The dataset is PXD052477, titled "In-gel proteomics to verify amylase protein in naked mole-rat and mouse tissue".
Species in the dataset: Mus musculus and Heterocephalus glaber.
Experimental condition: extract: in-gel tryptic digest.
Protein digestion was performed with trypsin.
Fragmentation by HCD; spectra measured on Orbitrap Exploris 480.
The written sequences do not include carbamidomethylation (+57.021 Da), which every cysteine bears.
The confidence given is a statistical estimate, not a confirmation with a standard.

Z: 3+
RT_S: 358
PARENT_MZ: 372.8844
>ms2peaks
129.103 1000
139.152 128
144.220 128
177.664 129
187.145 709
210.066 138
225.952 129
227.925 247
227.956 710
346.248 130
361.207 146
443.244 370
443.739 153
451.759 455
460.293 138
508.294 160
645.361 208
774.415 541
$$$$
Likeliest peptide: TLKENANKAK (0.99)
Calculated mass: 1115.6299 Da; Error: +1.3 ppm; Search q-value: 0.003; Observed mass: 1115.631 Da; Residues the ladder does not order: N5-A6, K8-K10
Marked peaks: y1-H2O = 129.103, a2 = 187.145, y7 = 774.415, y8 2+ = 451.759, y8-NH3 2+ = 443.244, y6 = 645.361, y9 2+ = 508.294, y4 = 460.293, y3 = 346.248